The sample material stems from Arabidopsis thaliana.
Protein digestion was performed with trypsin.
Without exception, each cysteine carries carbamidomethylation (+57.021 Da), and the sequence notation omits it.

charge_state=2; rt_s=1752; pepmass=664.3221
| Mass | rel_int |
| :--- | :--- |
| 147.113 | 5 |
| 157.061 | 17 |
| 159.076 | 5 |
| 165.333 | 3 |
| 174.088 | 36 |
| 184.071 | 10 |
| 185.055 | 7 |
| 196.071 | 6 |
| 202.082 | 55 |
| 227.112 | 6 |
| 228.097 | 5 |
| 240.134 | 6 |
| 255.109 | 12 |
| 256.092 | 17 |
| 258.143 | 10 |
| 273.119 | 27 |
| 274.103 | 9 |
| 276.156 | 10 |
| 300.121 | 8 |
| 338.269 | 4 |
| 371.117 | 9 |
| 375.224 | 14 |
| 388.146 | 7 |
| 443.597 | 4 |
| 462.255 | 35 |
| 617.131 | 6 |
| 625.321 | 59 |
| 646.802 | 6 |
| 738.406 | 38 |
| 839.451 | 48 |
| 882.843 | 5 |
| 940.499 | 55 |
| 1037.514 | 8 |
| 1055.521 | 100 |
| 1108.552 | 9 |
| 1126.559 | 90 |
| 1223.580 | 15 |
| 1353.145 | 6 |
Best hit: NSADTTIYSVEK
ID confidence: 99%
Runners-up: none
Calculated mass: 1326.6303 Da; Precursor error: -0.5 ppm; Intensity explained: 87%; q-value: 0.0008; Measured neutral mass: 1326.630 Da
Ion assignments: 147.113 y1+; 159.076 int(SA); 174.088 a2+; 184.071 b2-H2O+; 185.055 b2-NH3+; 202.082 b2+; 255.109 b3-H2O+; 256.092 b3-NH3+; 258.143 y2-H2O+; 273.119 b3+; 274.103 int(SAD); 276.156 y2+; 371.117 b4-NH3+; 375.224 y3+; 388.146 b4+; 462.255 y4+; 625.321 y5+; 738.406 y6+; 839.451 y7+; 940.499 y8+; 1037.514 y9-H2O+; 1055.521 y9+; 1108.552 y10-H2O+; 1126.559 y10+